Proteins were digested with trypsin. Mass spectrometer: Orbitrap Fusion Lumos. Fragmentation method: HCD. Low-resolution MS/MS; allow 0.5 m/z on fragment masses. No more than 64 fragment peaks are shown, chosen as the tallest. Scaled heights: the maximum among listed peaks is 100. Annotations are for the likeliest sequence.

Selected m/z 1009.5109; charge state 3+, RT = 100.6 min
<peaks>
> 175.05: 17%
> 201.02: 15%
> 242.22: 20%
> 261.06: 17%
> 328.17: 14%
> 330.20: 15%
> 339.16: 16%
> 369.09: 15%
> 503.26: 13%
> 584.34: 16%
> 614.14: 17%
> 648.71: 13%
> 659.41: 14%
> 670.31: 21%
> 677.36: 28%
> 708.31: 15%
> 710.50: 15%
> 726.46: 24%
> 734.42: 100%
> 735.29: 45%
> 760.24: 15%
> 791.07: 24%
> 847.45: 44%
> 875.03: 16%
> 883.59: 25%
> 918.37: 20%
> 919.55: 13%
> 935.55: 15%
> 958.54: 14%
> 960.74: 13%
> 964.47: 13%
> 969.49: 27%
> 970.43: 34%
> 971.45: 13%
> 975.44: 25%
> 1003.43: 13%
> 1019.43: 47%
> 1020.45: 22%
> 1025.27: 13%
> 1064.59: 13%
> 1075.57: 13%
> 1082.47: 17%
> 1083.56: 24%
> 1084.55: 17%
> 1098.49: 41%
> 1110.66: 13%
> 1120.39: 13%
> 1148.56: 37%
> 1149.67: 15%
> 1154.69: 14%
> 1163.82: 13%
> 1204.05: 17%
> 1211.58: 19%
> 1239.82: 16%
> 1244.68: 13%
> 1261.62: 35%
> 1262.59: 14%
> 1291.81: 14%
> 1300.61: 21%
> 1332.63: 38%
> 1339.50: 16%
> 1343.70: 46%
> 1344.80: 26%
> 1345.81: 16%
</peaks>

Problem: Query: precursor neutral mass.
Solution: The m/z less the proton mass (1.00728), all multiplied by 3, is 3025.511 Da.

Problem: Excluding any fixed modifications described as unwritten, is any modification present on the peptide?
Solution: None to report.

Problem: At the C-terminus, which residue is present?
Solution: R (arginine).

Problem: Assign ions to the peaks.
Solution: y1+ 175.05, b5++ 330.20, y6++ 339.16, b11++ 670.31, y6+ 677.36, y7+ 734.42, y7+ iso1 735.29, b6+ 760.24, y8+ 847.45, b15++ 883.59, y9+ 918.37, y9+ iso1 919.55, b8+ 970.43, b8+ iso1 971.45, y10+ 1019.43, y10+ iso1 1020.45, b9+ 1098.49, y11+ 1148.56, y11+ iso1 1149.67, b22++ 1204.05, b10+ 1211.58, y12+ 1261.62, y12+ iso1 1262.59, y13+ 1332.63, b11+ 1339.50

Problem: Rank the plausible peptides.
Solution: EEREDTPIQLQELLALETALGGQCVDR
Confidence: very high, 99%

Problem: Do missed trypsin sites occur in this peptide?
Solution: 1 (after R3).

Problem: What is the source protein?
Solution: Telethonin (TCAP, O15273), residues 104 to 130.

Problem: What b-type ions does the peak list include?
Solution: b5, b6, b8, b9, b10, b11, b15 and b22.